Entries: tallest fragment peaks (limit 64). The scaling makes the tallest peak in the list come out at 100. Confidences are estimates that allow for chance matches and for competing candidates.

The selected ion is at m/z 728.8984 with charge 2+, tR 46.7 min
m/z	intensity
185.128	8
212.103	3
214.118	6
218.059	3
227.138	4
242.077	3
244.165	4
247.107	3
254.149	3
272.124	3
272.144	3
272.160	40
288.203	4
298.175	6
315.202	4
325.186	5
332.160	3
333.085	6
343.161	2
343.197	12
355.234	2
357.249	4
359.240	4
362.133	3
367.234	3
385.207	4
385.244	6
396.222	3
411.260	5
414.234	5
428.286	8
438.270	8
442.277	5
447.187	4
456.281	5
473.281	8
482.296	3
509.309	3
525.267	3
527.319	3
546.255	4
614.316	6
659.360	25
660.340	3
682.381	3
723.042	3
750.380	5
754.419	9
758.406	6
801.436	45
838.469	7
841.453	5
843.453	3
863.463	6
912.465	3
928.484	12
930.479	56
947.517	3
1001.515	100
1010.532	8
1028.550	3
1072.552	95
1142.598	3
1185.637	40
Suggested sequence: TGILAAEAAWNALR (0.99)
Formula: C65H105N19O19; Monoisotopic mass: 1455.7834 Da; Error: -0.8 ppm; Matched intensity: 73%; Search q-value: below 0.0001; Source protein: Electron transfer flavoprotein-ubiquinone oxidoreductase (CTHT_0042730, G0SAL7); Residues: 434-447; Observed mass: 1455.782 Da; Order not shown by the fragments: T1-I3, L13-R14
Interpreted peaks:
m/z 1001.515: y9+
m/z 1072.552: y10+
m/z 930.479: y8+
m/z 801.436: y7+
m/z 1185.637: y11+
m/z 272.160: b3+
m/z 659.360: y5+
m/z 438.270: b5-H2O+
m/z 428.286: a5+
m/z 185.128: int LA
m/z 473.281: y4+
m/z 385.244: b4+
m/z 456.281: b5+
m/z 244.165: a3+
m/z 357.249: a4+
m/z 288.203: y2+
m/z 359.240: y3+
m/z 385.207: int LAAE
m/z 367.234: b4-H2O+
m/z 254.149: b3-H2O+
m/z 272.124: int AAE
m/z 527.319: b6+
m/z 912.465: y8-H2O+
m/z 509.309: b6-H2O+
m/z 343.161: int AAEA
m/z 355.234: int GILA

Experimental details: Source species: Thermochaetoides thermophila. Sample conditions: material: purified mitochondrial complex I. Protease for the digest: trypsin. Acquired on Orbitrap Fusion Lumos with HCD.